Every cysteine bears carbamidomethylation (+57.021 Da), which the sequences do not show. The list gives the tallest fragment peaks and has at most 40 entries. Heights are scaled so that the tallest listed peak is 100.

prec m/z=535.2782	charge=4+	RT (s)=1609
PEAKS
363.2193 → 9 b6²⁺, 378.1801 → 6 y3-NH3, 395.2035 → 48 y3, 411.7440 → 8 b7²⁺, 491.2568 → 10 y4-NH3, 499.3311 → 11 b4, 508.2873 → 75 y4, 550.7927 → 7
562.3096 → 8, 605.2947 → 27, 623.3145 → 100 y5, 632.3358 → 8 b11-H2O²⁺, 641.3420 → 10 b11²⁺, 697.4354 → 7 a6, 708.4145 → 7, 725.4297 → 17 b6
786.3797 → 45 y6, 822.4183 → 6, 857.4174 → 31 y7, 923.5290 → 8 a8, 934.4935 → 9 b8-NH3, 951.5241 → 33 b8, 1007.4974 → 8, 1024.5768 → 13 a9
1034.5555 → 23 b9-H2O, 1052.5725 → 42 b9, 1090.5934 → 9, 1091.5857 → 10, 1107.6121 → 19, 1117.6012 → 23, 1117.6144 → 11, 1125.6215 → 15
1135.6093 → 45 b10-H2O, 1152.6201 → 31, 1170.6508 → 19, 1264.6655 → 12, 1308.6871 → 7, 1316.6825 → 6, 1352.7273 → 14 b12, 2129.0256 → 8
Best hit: KLTRPEPETTQAYDLGYR
Certainty: 99%
Modified residues: none
Elemental formula: C94H148N26O31
Mass error: +1.5 ppm
From protein: TonB-dependent receptor (CCNA_00210, A0A0H3C4Q2)
Residues: 588-605
Residues whose order the peaks leave open: K1-R4, P5-E6, T10-Q11, G16-R18

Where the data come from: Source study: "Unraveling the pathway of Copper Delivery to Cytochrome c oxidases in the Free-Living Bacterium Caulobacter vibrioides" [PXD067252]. Derived from Caulobacter vibrioides NA1000. The proteins underwent trypsin digestion. Mass spectrometer used: timsTOF Pro.